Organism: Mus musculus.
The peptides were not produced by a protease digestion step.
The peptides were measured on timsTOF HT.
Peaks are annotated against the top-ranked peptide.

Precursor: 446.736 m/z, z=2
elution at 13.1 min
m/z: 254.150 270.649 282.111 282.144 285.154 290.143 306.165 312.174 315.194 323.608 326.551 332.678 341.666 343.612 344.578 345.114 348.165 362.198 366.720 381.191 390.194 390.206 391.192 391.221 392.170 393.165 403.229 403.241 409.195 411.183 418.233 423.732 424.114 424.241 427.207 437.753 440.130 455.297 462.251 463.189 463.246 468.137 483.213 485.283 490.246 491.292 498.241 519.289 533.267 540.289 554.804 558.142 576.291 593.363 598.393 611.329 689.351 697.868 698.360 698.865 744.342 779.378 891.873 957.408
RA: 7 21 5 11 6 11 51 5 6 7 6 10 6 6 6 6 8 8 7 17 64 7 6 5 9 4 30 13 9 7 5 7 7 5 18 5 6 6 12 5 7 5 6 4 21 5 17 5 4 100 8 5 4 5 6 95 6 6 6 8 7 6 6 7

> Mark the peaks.
403.23 y3 | 540.29 y4 | 270.65 y4(2+) | 611.33 y5 | 306.17 y5(2+) | 391.22 y7(2+) | 282.14 b3 | 490.25 b5 | 381.19 b7(2+) | 744.34 b7-NH3 | 254.15 a3 | 462.25 a5 | 409.20 internal HRD

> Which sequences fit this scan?
* [Gln->pyro-Glu]-QGIAHRDL - high